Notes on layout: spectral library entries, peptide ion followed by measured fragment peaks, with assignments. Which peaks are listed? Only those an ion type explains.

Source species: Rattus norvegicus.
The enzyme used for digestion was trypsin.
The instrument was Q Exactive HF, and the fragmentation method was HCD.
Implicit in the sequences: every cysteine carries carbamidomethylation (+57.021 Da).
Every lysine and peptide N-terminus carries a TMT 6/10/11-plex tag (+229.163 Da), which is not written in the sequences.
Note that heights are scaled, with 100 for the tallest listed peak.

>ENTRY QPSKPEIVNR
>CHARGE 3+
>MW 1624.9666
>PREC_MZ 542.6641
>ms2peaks
    mz:101.072; rel:13; annotation:imm(Q)
    mz:112.087; rel:11; annotation:imm(R-NH3)
    mz:158.093; rel:10; annotation:y1-NH3
    mz:175.119; rel:55; annotation:y1
    mz:230.171; rel:100; annotation:cleaved tag
    mz:272.136; rel:9; annotation:y2-NH3
    mz:330.234; rel:23; annotation:a1
    mz:358.229; rel:63; annotation:b1
    mz:450.289; rel:28; annotation:b4++
    mz:501.319; rel:11; annotation:y4
    mz:536.659; rel:9; annotation:prec-H2O+++
    mz:536.992; rel:30; annotation:prec-NH3+++
    mz:563.338; rel:36; annotation:b6++
    mz:619.882; rel:24; annotation:b7++
    mz:634.882; rel:98; annotation:y9++
    mz:669.416; rel:15; annotation:b8++
    mz:726.429; rel:21; annotation:b9++
    mz:727.417; rel:31; annotation:y6
$$$$
Certainty: secure

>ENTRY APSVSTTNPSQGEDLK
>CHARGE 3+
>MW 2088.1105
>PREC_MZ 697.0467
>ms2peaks
    mz:101.071; rel:13; annotation:imm(Q)
    mz:230.171; rel:72; annotation:cleaved tag
    mz:295.140; rel:17; annotation:int(TNP-H2O)
    mz:301.208; rel:23; annotation:b1
    mz:313.151; rel:19; annotation:int(TNP)
    mz:376.276; rel:77; annotation:y1
    mz:485.293; rel:12; annotation:b3
    mz:489.361; rel:64; annotation:y2
    mz:551.803; rel:50; annotation:y8++
    mz:584.361; rel:55; annotation:b4
    mz:604.386; rel:42; annotation:y3
    mz:653.385; rel:12; annotation:b5-H2O
    mz:671.393; rel:31; annotation:b5
    mz:733.427; rel:23; annotation:y4
    mz:754.430; rel:15; annotation:b6-H2O
    mz:772.444; rel:30; annotation:b6
    mz:790.453; rel:100; annotation:y5
    mz:855.472; rel:20; annotation:b7-H2O
    mz:873.491; rel:36; annotation:b7
    mz:901.487; rel:20; annotation:y6-NH3
    mz:918.507; rel:22; annotation:y6
    mz:959.531; rel:11; annotation:a8
    mz:987.532; rel:91; annotation:b8
    mz:1005.547; rel:20; annotation:y7
    mz:1102.598; rel:39; annotation:y8
$$$$
Certainty: secure

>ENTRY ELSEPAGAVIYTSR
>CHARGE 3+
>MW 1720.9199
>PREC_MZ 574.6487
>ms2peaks
    mz:136.076; rel:8; annotation:imm(Y)
    mz:141.103; rel:29; annotation:int(PA-CO)
    mz:169.098; rel:48; annotation:int(PA)
    mz:175.119; rel:31; annotation:y1
    mz:217.084; rel:6; annotation:int(SE)
    mz:226.119; rel:17; annotation:int(PAG)
    mz:230.171; rel:12; annotation:cleaved tag
    mz:245.124; rel:7; annotation:y2-NH3
    mz:359.213; rel:9; annotation:b1
    mz:363.199; rel:19; annotation:y3
    mz:472.296; rel:10; annotation:b2
    mz:526.265; rel:57; annotation:y4
    mz:541.312; rel:7; annotation:b3-H2O
    mz:559.331; rel:20; annotation:b3
    mz:639.347; rel:69; annotation:y5
    mz:660.373; rel:13; annotation:a4
    mz:670.366; rel:8; annotation:b4-H2O
    mz:688.373; rel:100; annotation:b4
    mz:738.417; rel:28; annotation:y6
    mz:856.461; rel:7; annotation:b6
    mz:913.484; rel:24; annotation:b7
    mz:937.511; rel:15; annotation:y9
    mz:984.521; rel:25; annotation:b8
    mz:1083.595; rel:6; annotation:b9
$$$$
Certainty: secure

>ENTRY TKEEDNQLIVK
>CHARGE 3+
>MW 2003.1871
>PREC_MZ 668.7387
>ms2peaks
    mz:101.072; rel:5; annotation:imm(Q)
    mz:230.171; rel:54; annotation:cleaved tag
    mz:331.217; rel:8; annotation:b1
    mz:376.276; rel:65; annotation:y1
    mz:409.262; rel:10; annotation:b3++
    mz:473.785; rel:9; annotation:b4++
    mz:475.345; rel:86; annotation:y2
    mz:531.298; rel:95; annotation:b5++
    mz:588.323; rel:25; annotation:b6++
    mz:588.431; rel:64; annotation:y3
    mz:643.837; rel:5; annotation:b7-NH3++
    mz:652.350; rel:100; annotation:b7++
    mz:662.731; rel:29; annotation:prec-H2O+++
    mz:663.064; rel:65; annotation:prec-NH3+++
    mz:700.383; rel:7; annotation:b8-NH3++
    mz:701.513; rel:29; annotation:y4
    mz:708.891; rel:82; annotation:b8++
    mz:765.435; rel:37; annotation:b9++
    mz:814.967; rel:8; annotation:b10++
    mz:943.621; rel:28; annotation:y6
    mz:1061.577; rel:5; annotation:b5
    mz:1303.684; rel:5; annotation:b7
$$$$
Certainty: secure